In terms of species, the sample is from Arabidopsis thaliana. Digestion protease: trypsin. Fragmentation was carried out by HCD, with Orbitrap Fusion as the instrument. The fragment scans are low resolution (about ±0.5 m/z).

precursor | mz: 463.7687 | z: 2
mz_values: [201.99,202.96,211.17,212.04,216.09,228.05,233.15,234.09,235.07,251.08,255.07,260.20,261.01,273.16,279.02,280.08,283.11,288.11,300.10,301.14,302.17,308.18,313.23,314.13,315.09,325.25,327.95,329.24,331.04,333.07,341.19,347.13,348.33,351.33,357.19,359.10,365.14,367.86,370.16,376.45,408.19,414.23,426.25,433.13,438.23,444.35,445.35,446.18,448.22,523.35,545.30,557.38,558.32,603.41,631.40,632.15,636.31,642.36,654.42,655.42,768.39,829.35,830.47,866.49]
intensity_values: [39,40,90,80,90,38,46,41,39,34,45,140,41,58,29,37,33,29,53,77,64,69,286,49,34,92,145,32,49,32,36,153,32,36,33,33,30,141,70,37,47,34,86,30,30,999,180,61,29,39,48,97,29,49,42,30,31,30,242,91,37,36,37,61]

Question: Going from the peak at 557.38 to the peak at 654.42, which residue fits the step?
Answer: A difference of 97.04 is observed; it matches proline (P), residue mass 97.05.

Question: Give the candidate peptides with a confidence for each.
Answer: ASNPIPSKL (99%)

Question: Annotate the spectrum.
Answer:
b3-H2O 255.07
y2 260.20
b3 273.16
y6²⁺ 327.95
y3-H2O 329.24
y3 347.13
b4 370.16
y4-H2O 426.25
y4 444.35
y4 isotope 445.35
y5 557.38
y5 isotope 558.32
y6 654.42
y6 isotope 655.42
y7 768.39

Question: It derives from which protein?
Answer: Long chain acyl-CoA synthetase 7, peroxisomal (LACS7, Q8LKS5), residues 692 to 700; it is shared, with other genes numbering 3.